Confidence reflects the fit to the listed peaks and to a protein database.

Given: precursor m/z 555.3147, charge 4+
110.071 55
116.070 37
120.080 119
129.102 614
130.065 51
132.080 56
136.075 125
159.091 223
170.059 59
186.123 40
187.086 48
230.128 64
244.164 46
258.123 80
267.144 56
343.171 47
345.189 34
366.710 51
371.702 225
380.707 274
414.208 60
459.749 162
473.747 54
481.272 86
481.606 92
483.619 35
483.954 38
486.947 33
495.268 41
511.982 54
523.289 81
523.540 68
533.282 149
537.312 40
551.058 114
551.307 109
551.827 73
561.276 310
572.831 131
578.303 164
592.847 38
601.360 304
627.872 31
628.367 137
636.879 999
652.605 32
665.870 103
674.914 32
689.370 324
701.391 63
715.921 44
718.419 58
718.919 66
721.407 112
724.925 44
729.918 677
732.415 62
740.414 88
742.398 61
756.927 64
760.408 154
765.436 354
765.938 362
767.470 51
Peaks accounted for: y(2) (244.164), y(9)^2 (551.827), y(10)^2 (601.360), y(11)^2 (636.879), y(12)^2 (729.918), y(12)^3 (486.947), y(13)^2 (765.436), b(3) (343.171), b(4) (414.208), b(5) (561.276), b(6) (689.370), b(6)^2 (345.189), b(7) (760.408), b(7)^2 (380.707), b(8)^2 (473.747), y(1)-H2O (129.102), y(10)-NH3^2 (592.847), y(11)-H2O^2 (627.872), y(11)-NH3^2 (628.367), y(12)-NH3^2 (721.407), y(13)-NH3^2 (756.927), b(7)-H2O (742.398), b(7)-H2O^2 (371.702), a(5) (533.282), a(7) (732.415), precursor-NH3^4 (551.058), AW-CO internal (230.128), AW internal (258.123), immonium F (120.080), immonium W (159.091), precursor-NH3^4+i (551.307), y(13)^2+i (765.938)
Possible peptides:
  GERAFKAWAVARLSQRFPK | very high
Mods: none; Elemental formula: C102H160N32O24; Calculated mass: 2217.2283 Da; Precursor error: +0.6 ppm; Explained intensity: 75%; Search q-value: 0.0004; Source protein: Albumin (ALB, P02768); Residues: 231-249; Protein's organism: Homo sapiens; Order taken from the database: G1-R3, A11-F17, P18-K19

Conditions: The sample comes from Homo sapiens. Experimental condition: material: tumor tissue; clinical group: clear cell renal cell carcinoma; extract: HLA class II peptides (Tü39 and L243 immunoprecipitation). No protease step here; the peptides were measured undigested. The spectra come from LTQ Orbitrap, and fragmentation was by HCD.